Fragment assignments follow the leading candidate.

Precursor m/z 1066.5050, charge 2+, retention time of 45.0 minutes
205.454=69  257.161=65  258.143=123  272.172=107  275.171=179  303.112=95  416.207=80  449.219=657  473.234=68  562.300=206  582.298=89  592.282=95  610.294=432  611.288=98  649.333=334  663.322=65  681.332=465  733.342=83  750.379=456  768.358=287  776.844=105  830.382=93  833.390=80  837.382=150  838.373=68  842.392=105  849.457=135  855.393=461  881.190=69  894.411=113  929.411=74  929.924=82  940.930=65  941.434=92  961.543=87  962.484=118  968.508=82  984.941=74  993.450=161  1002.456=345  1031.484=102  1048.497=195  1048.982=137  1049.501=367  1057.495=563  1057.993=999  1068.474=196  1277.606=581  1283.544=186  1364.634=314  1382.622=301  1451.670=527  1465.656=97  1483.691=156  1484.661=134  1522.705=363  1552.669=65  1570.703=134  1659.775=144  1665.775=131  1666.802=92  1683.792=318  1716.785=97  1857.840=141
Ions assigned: 275.17 y2 +QK, 449.22 y3 +C(+71.04), 562.30 y4 +L, 649.33 y5 +S, 750.38 y6 +T, 849.46 y7 +V, 1277.61 y11, 1364.63 y12 +S, 1451.67 y13 +S, 1522.71 y14 +A, 1659.78 y15 +H, 830.38 y15²⁺, 1716.79 y16 +G, 894.41 y17²⁺ +A, 1002.46 y19²⁺ +SE, 416.21 b4, 473.23 b5 +G, 610.29 b6 +H, 681.33 b7 +A, 768.36 b8 +S, 855.39 b9 +S, 1283.54 b13, 1382.62 b14 +V, 1483.69 b15 +T, 1570.70 b16 +S, 1683.79 b17 +L, 842.39 b17²⁺, 1857.84 b18 +C(+71.04), 929.41 b18²⁺, 993.45 b19²⁺ +Q, 257.16 y2-H2O, 258.14 y2-NH3, 733.34 y6-NH3, 1048.50 y9-NH3, 592.28 b6-H2O, 663.32 b7-H2O, 837.38 b9-H2O, 838.37 b9-NH3, 1465.66 b15-H2O, 1552.67 b16-H2O, 776.84 b16-H2O²⁺, 1665.78 b17-H2O, 833.39 b17-H2O²⁺, 984.94 b19-NH3²⁺, 582.30 a6, 1057.50 parent-H2O²⁺, 1057.99 parent-NH3²⁺, 303.11 int(C(+71.04)Q)
ID: KSEAGHASSPDSEVTSLC(+71.04)QK
Posterior probability: 0.90
Mass error: +4.8 ppm
Bonds covered: 15 of 19
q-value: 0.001
Protein match: Zinc finger CCHC domain-containing protein 8 (ZCCHC8, Q6NZY4)
Residues: 590-609
Measured neutral mass: 2130.995 Da

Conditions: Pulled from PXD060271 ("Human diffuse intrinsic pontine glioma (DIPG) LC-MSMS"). The sample analysed here came from Homo sapiens. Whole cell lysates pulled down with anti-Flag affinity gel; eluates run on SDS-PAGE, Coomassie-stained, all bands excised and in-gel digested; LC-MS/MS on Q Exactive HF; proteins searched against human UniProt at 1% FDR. Digestion was done with trypsin. The instrument in this experiment was Q Exactive HF; ions were fragmented by HCD.